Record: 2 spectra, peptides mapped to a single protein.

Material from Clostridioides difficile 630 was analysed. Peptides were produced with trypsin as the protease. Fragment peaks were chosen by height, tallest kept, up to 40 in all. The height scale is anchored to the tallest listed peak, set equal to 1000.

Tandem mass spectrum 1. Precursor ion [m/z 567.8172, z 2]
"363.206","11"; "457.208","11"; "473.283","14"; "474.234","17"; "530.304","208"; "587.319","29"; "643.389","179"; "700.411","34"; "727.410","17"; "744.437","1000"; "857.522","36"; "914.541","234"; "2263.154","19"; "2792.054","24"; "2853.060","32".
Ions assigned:
  473.28 y4
  530.30 y5 +G
  643.39 y6 +I
  744.44 y7 +T
  857.52 y8 +I
  914.54 y9 +G
  727.41 y7-NH3
  474.23 b5-H2O
  587.32 b6-H2O
Proposed sequence: GYGITIGNALR
Confidence: secure

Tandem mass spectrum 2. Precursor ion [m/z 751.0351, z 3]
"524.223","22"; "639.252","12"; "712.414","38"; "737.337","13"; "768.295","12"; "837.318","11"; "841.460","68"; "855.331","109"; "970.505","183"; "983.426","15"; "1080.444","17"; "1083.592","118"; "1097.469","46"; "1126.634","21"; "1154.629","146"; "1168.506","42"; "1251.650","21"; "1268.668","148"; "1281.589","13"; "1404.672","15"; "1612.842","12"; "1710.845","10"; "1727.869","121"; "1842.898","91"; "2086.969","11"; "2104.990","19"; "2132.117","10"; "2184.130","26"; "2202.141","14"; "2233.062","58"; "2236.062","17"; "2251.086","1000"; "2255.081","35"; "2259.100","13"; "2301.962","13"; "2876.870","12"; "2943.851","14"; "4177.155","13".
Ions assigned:
  524.22 y4
  639.25 y5 +D
  768.30 y6 +E
  855.33 y7 +S
  983.43 y8 +K
  1097.47 y9 +N
  1168.51 y10 +A
  1281.59 y11 +L
  712.41 b7
  841.46 b8 +E
  970.51 b9 +E
  1083.59 b10 +L
  1154.63 b11 +A
  1268.67 b12 +N
  1612.84 b15 +KSE
  1727.87 b16 +D
  1842.90 b17 +D
  2104.99 b19 +MM
  837.32 y7-H2O
  1080.44 y9-NH3
  1251.65 b12-NH3
  1710.85 b16-NH3
  2086.97 b19-H2O
  1126.63 a11
  2251.09 parent
Proposed sequence: RAGINTVEELANKSEDDMMK
Confidence: secure

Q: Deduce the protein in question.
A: DNA-directed RNA polymerase subunit alpha (rpoA, Q18CI5).

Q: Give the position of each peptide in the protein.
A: GYGITIGNALR (31-41), RAGINTVEELANKSEDDMMK (268-287).

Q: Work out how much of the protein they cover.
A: 10%, that is 31 of 315 residues.